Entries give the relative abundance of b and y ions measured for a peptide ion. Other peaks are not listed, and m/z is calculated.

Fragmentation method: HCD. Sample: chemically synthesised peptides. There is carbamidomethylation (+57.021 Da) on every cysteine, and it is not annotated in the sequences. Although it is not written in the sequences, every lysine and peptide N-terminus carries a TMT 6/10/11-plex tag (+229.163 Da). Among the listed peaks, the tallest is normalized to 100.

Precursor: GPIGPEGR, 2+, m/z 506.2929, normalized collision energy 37
175.119(68.0) y1
232.140(100.0) y2
287.192(36.0) b1
384.244(5.0) b2
458.236(5.0) y4
497.328(37.0) b3
515.257(19.0) y5
554.350(77.0) b4
725.394(30.0) y7
780.445(61.0) b6
837.467(25.0) b7

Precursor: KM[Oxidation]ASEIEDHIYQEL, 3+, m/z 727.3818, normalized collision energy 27
132.102(12.5) y1
261.145(4.2) y2
389.203(12.5) y3
511.291(4.2) b5^2
552.266(16.7) y4
567.833(4.2) b6^2
632.355(12.5) b7^2
689.868(75.0) b8^2
758.398(100.0) b9^2
814.940(45.8) b10^2
896.471(20.8) b11^2

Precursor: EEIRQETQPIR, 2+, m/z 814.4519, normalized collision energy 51
175.119(85.0) y1
288.203(4.0) y2
359.213(51.0) b1
385.256(19.0) y3
443.253(1.0) b5^2
488.255(100.0) b2
507.775(5.0) b6^2
513.314(4.0) y4
558.298(4.0) b7^2
570.828(2.0) y9^2
601.339(34.0) b3
614.362(11.0) y5
622.328(2.0) b8^2
743.405(4.0) y6
757.441(14.0) b4
871.463(5.0) y7
1014.542(4.0) b6
1115.589(3.0) b7
1243.648(1.0) b8

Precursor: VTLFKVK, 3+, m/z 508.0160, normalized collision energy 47
329.239(76.0) b1
376.276(100.0) y1
416.805(8.0) y3^2
430.286(79.0) b2
475.344(63.0) y2
490.339(14.0) y4^2
524.352(12.0) b5^2
543.370(47.0) b3
546.881(8.0) y5^2
597.405(20.0) y6^2
690.439(34.0) b4
832.602(7.0) y3
979.670(7.0) y4
1193.802(4.0) y6

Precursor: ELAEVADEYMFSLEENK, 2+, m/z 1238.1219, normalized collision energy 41
359.213(100.0) b1
376.276(25.0) y1
472.297(60.0) b2
490.319(27.0) y2
543.334(60.0) b3
619.361(16.0) y3
672.377(98.0) b4
748.404(12.0) y4
771.445(26.0) b5
842.482(14.0) b6
861.488(7.0) y5
948.520(10.0) y6
957.509(31.0) b7
1086.552(17.0) b8
1095.588(5.0) y7
1226.629(3.0) y8
1249.615(5.0) b9

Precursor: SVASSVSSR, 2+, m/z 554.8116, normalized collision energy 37
175.119(61.0) y1
262.151(8.0) y2
317.202(35.0) b1
349.183(8.0) y3
416.271(29.0) b2
448.251(6.0) y4
487.308(26.0) b3
535.283(7.0) y5
574.340(35.0) b4
622.315(22.0) y6
661.372(100.0) b5
693.353(46.0) y7
760.440(46.0) b6
792.421(43.0) y8
847.472(40.0) b7
934.504(33.0) b8

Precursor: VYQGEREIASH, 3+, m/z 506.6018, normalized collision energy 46
156.077(100.0) y1
243.109(14.0) y2
314.146(5.0) y3
329.239(36.0) b1
481.766(23.0) b6^2
492.302(27.0) b2
546.288(20.0) b7^2
602.830(8.0) b8^2
620.361(15.0) b3
638.348(3.0) b9^2
677.382(13.0) b4
806.425(15.0) b5
898.438(2.0) y8
1091.568(3.0) b7
1189.560(2.0) y10